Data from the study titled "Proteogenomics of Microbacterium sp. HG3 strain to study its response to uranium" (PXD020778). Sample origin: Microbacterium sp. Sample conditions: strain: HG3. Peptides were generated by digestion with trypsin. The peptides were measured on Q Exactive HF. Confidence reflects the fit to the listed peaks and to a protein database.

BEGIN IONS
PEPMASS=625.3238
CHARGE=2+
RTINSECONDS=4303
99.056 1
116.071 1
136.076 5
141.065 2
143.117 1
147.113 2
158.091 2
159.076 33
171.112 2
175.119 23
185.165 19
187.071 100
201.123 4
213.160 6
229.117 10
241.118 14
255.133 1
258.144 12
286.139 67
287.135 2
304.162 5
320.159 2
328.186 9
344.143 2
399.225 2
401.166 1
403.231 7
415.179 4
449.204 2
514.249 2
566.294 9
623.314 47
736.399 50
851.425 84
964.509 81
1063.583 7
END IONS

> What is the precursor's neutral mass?
1248.633 Da, where the mass equals 2 times (m/z − 1.00728).

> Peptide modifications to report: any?
No reportable modification.

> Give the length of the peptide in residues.
Length: 11 residues.

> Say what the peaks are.
175.119	y1 +R
304.162	y2 +E
403.231	y3 +V
566.294	y4 +Y
623.314	y5 +G
736.399	y6 +L
851.425	y7 +D
964.509	y8 +I
1063.583	y9 +V
187.071	b2 +DA
286.139	b3 +V
399.225	b4 +I
514.249	b5 +D
158.091	y1-NH3
287.135	y2-NH3
159.076	a2
258.144	a3
143.117	internal-AV-CO
171.112	internal-AV
185.165	internal-VI-CO
201.123	internal-ID-CO
213.160	internal-VI
229.117	internal-ID
320.159	internal-GYV
328.186	internal-VID
449.204	internal-DLGY
136.076	imm(Y)

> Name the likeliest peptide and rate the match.
1. DAVIDLGYVER, 0.99

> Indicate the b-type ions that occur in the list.
b2, b3, b4 and b5.

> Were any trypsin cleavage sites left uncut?
None present.

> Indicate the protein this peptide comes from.
Fumarate hydratase class II (fumC, A0AAD3X3T4, Microbacterium maritypicum), residues 433 to 443 (other genes whose proteins hold it: 1).

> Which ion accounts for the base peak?
Identity of m/z 187.071: b2 - the first 2 residues (DA), charge 1+.